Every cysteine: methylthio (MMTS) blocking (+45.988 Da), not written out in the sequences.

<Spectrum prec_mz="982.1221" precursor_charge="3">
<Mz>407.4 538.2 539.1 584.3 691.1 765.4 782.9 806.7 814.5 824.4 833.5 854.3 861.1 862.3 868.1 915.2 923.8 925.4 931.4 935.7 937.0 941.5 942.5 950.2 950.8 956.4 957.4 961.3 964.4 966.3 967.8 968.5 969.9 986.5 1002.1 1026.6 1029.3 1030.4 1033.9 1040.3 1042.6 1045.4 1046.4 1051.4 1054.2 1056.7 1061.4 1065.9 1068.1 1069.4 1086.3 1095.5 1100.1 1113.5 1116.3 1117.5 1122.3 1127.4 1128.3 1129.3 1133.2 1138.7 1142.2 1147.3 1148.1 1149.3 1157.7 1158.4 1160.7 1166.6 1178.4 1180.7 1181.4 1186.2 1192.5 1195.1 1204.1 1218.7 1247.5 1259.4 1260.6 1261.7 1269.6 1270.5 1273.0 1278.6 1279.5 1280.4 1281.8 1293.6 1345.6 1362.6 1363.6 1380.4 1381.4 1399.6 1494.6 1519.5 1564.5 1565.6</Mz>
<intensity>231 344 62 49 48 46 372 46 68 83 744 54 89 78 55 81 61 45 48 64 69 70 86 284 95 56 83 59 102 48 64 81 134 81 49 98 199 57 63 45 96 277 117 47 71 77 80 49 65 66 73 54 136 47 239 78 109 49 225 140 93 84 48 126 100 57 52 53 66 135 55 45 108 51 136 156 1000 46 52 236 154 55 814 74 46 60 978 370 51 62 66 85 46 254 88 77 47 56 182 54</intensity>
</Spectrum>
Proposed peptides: {"LIDEICQIAAYTPSSTYSQYIMPYK": 0.90}
Chemical formula: C133H202N28O41S3
Theoretical neutral mass: 2943.3744 Da
Error: -10.2 ppm
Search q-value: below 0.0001
From protein: Maternal protein exuperantia (BEMITA_LOCUS10617, A0A9P0AJI7)
Protein positions: 38-62
Taxon: Bemisia tabaci
Order not fixed by the main ion series: L1-I5, C6-Q7, I8-A9, T12-T16, S18-Q19, P23-Y24
Fragment annotation: b_21++ at 1204.1, b_11 at 1279.5, b_22++ at 1269.6, y_14++ at 833.5, y_13++ or b_14++ at 782.9, b_11 isotope at 1280.4, y_4 at 538.2, y_16++ at 950.2, b_9 at 1045.4, y_11 or b_12 at 1380.4, b_10 at 1116.3, y_8 at 1029.3, y_13 or b_14 at 1564.5, b_21-H2O++ at 1195.1, y_9 at 1192.5, b_20++ at 1147.3, b_9 isotope at 1046.4, y_20++ at 1181.4, y_18++ at 1042.6, b_7 at 861.1, y_14-H2O++ at 824.4, y_15++ at 915.2, b_10 isotope at 1117.5, b_24++ at 1399.6, y_4 isotope at 539.1, y_8 isotope at 1030.4, b_19++ at 1065.9

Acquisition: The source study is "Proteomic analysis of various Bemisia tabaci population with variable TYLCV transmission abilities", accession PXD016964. The sample material stems from Bemisia tabaci. The sample: material: whole adult insects; medium: cotton seedlings. The peptides come from proteins digested with trypsin. Measured on LTQ Orbitrap Velos. Expect fragment mass errors of up to 0.5 m/z.